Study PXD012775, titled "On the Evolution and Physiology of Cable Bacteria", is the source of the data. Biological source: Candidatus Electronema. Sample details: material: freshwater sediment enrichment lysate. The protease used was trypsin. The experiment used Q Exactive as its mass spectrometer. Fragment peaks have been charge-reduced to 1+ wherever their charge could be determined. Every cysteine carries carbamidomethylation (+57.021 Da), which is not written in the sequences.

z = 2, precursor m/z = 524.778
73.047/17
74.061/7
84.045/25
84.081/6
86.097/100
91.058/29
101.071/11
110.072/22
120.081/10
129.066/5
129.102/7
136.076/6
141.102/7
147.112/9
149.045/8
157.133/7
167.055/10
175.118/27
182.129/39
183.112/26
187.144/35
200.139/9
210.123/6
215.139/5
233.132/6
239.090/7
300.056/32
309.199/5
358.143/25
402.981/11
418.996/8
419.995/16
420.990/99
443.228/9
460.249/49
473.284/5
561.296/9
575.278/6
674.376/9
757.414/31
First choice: QVM[Oxidation]ITPSTR
Confidence: near certain
Bond coverage: 4 of 8
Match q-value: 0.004
Protein: DUF5666 domain-containing protein (CDV28_14111, A0A521FZ77)
Location: 66-74
Measured neutral mass: 1047.541 Da
Residues whose order the peaks leave open: Q1-M3, P6-T8
Fragment annotation: immonium L/I = 86.097 | y4 = 460.249 | y1 = 175.118 | immonium Q-NH3 = 84.045 | b3-NH3 = 358.143 | a1 = 101.071 | y6 = 674.376 | a2 = 200.139 | y5 = 561.296 | y4-NH3 = 443.228 | immonium T = 74.061 | b2-H2O = 210.123